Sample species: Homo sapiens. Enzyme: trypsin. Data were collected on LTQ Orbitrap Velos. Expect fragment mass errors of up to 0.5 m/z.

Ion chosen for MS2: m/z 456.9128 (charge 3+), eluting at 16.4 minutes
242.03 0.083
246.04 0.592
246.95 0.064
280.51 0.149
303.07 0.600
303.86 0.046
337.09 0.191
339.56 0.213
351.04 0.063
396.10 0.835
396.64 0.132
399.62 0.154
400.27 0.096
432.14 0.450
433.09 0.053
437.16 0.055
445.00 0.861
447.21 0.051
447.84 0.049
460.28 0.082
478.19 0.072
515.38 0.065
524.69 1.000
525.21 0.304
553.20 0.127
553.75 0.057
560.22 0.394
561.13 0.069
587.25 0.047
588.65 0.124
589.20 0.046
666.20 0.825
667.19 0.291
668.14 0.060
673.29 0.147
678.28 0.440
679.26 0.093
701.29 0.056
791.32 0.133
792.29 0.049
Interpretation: EPLRAELQEGAR
P(correct): 99%
Mods: none; Elemental formula: C57H97N19O20; Calculated monoisotopic mass: 1367.7157 Da; Error: +0.6 ppm; Cleavages seen: 7 of 11; Source protein: Apolipoprotein A-I (APOA1, P02647); Protein positions: 144-155; Observed mass: 1367.717 Da; Order not fixed by the main ion series: E1-L3, A5-E6, A11-R12
Fragment assignments:
246.04 → y2
280.51 → y5^2+
303.07 → y3
337.09 → y6^2+
339.56 → b6-H2O^2+
396.64 → b7-NH3^2+ or b7-H2O^2+
432.14 → y4
433.09 → y4 isotope
437.16 → y8^2+
460.28 → b8-H2O^2+
478.19 → b4-H2O
515.38 → y9^2+
524.69 → b9-H2O^2+
553.20 → b10-H2O^2+
560.22 → y5
561.13 → y5 isotope
588.65 → b11-H2O^2+
673.29 → y6
678.28 → b6-H2O
679.26 → b6-H2O isotope
791.32 → b7-H2O
792.29 → b7-H2O isotope